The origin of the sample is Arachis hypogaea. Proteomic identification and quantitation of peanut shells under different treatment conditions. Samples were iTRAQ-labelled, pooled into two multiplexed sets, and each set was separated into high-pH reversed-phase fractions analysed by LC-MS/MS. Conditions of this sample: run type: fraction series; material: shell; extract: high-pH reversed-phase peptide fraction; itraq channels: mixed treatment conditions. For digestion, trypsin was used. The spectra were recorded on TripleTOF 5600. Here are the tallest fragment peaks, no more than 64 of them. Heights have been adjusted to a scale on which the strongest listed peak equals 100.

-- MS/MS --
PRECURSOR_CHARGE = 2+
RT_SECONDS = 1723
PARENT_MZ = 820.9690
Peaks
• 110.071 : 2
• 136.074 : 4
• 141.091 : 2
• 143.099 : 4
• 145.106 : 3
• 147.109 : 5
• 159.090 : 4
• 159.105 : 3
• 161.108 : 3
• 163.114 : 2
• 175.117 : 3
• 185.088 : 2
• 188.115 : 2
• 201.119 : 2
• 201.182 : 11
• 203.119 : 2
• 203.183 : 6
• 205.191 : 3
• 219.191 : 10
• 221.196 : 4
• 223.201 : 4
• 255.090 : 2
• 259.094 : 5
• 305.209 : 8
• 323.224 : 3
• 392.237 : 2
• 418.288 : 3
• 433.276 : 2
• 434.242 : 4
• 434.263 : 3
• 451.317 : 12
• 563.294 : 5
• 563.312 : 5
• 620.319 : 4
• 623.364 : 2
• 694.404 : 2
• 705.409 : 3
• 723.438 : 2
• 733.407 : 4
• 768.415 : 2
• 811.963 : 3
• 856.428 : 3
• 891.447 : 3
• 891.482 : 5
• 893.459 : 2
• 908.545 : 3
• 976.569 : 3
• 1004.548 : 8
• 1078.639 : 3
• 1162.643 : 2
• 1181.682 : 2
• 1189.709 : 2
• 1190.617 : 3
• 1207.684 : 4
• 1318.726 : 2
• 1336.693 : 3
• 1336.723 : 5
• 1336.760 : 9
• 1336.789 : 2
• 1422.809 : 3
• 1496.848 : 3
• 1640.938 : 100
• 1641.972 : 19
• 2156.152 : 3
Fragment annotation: y1 451.32; y5 908.55; y7 1078.64; y8 1207.68; b1 434.26; b2 563.29; b3 620.32; b4 733.41; b6 891.48; b7 1004.55; b8 1190.62; y8-H2O 1189.71; a4 705.41; p-H2O++ 811.96; p 1640.94; imm(W) 159.09; whole tag 305.21
Best match: (+304.21)-EEGLSALWK(+304.21)
Chance of being right: 0.50
Other candidates: (+304.21)-EEGISALWK(+304.21), probability 0.50
Measured neutral mass: 1639.923 Da